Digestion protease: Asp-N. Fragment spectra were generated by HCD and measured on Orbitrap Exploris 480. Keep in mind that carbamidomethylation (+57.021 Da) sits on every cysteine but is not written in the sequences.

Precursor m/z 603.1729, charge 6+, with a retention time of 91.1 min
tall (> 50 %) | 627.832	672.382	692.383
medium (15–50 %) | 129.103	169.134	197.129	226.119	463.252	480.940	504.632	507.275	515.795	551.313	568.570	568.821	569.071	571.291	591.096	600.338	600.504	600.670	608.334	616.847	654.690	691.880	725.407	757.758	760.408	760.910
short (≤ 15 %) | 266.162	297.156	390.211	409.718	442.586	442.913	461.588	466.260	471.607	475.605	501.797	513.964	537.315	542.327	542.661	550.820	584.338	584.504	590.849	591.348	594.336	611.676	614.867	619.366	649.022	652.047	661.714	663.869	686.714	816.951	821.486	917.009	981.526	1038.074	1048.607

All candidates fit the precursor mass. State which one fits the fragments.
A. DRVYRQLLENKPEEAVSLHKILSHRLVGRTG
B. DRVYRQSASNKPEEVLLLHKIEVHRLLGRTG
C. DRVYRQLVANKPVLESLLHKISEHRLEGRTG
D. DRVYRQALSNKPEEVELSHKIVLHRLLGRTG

Candidate C: DRVYRQLVANKPVLESLLHKISEHRLEGRTG.

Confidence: 0.99
Peak annotations:
672.382,b11²⁺
692.383,y18³⁺
627.832,y11²⁺
463.252,y8²⁺
691.880,y12²⁺
757.758,y20³⁺
608.334,b10²⁺
551.313,b9²⁺
571.291,y10²⁺
169.134,internal-PV-CO
600.504,p-NH3⁶⁺ 13C
760.910,y13²⁺ 13C
760.408,y13²⁺
480.940,b12³⁺
507.275,y13³⁺
600.670,p-NH3⁶⁺ 13C2
725.407,y19³⁺
654.690,y17³⁺
197.129,internal-PV
515.795,b8²⁺
600.338,p-NH3⁶⁺
816.951,y14²⁺
611.676,y16³⁺
513.964,b13³⁺
1038.074,y18²⁺
981.526,y17²⁺
917.009,y16²⁺
461.588,y12³⁺
466.260,b7²⁺
663.869,b11-NH3²⁺
390.211,y4
266.162,internal-HK
409.718,b6²⁺